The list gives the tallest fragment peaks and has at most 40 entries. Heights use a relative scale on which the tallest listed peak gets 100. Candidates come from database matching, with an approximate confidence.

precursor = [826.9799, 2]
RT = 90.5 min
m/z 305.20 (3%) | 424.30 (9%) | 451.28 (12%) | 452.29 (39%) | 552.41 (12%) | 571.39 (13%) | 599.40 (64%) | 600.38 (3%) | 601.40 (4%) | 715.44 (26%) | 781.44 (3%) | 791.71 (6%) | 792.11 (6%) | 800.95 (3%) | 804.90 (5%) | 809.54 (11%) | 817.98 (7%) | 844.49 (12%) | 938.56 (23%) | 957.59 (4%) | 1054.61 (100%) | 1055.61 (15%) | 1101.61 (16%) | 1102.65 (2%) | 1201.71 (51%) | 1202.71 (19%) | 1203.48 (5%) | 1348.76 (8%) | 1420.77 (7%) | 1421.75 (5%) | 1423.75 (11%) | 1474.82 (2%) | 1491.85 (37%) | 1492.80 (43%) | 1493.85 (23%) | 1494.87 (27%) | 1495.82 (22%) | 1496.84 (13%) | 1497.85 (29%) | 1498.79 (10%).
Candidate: (tmtpro)-FFPLEYTK(tmtpro) (99%)
Modifications: a TMTpro tag on the N-terminus and a TMTpro tag on K8 | Elemental formula: C69[13C]14H123N11[15N]4O19 | Theoretical neutral mass: 1651.9471 Da | Error: -1.1 ppm | Matched intensity: 63% | Bonds covered: 7 of 7 | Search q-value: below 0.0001 | Order not shown by the fragments: none
Annotated peaks:
m/z 305.20 (3%) unassigned | 424.30 (9%) a1 | 451.28 (12%) y1 | 452.29 (39%) b1 | 552.41 (12%) y2 | 571.39 (13%) a2 | 599.40 (64%) b2 | 600.38 (3%) b2 isotope | 601.40 (4%) y7++ | 715.44 (26%) y3 | 781.44 (3%) a4 | 791.71 (6%) unassigned | 792.11 (6%) unassigned | 800.95 (3%) unassigned | 804.90 (5%) unassigned | 809.54 (11%) b4 | 817.98 (7%) parent-H2O++ | 844.49 (12%) y4 | 938.56 (23%) b5 | 957.59 (4%) y5 | 1054.61 (100%) y6 | 1055.61 (15%) y6 isotope | 1101.61 (16%) b6 | 1102.65 (2%) b6 isotope | 1201.71 (51%) y7 | 1202.71 (19%) b7 | 1203.48 (5%) unassigned | 1348.76 (8%) unassigned | 1420.77 (7%) unassigned | 1421.75 (5%) unassigned | 1423.75 (11%) unassigned | 1474.82 (2%) unassigned | 1491.85 (37%) unassigned | 1492.80 (43%) unassigned | 1493.85 (23%) unassigned | 1494.87 (27%) unassigned | 1495.82 (22%) unassigned | 1496.84 (13%) unassigned | 1497.85 (29%) unassigned | 1498.79 (10%) unassigned.

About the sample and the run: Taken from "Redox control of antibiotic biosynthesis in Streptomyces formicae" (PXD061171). Origin (species): Streptomyces formicae. Proteolysis: trypsin. The mass spectrometer used was Orbitrap Eclipse, with CID as the fragmentation method. Fragment masses are of low resolution, good to about 0.5 m/z.